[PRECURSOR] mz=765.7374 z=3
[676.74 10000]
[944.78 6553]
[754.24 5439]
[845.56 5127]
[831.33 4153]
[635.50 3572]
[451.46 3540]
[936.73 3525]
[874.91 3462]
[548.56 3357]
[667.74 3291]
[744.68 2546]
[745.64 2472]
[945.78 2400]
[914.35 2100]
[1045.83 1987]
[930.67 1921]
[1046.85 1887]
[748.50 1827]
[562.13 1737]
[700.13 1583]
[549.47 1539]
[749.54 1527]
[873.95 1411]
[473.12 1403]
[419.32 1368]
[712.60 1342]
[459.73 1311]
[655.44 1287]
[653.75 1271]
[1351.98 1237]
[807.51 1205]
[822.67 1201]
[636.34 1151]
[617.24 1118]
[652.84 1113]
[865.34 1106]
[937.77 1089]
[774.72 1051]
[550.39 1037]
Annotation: y3 at 419.32; y4 at 548.56; y5 at 635.50; y6 at 748.50; y8 at 944.78; y8^2 at 473.12; y9 at 1045.83; b6 at 807.51; b7 at 936.73; b8^2 at 562.13; b10 at 1351.98; b10^2 at 676.74; b12^2 at 774.72; b13^2 at 831.33; b14^2 at 874.91; b9-H2O^2 at 617.24; b10-H2O^2 at 667.74; y4 isotope at 549.47; y5 isotope at 636.34; b7 isotope at 937.77; y8 isotope at 945.78
Top candidate: (+304.21)-GSSLGTEWQTPVISEPFR - 90%
Modified residues: a TMTpro tag on the N-terminus | Elemental formula: C97[13C]7H160N24[15N]2O32 | Monoisotopic mass: 2294.1868 Da | Precursor error: +1.6 ppm | Intensity explained: 59% | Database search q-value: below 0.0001 | From protein: Centrosomal protein of 85 kDa (CEP85, Q6P2H3) | Residues: 26-43 | Observed mass: 2294.190 Da | Residues whose order the peaks leave open: G1-T6, P11-V12, P16-R18

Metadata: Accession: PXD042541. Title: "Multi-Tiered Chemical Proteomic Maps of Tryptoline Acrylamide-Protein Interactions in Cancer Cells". The origin of the sample is Homo sapiens. The sample: strain: Ramos; material: cells. The protein sample was treated with trypsin for digestion. These are CID spectra. The fragment scans are low resolution (about ±0.5 m/z).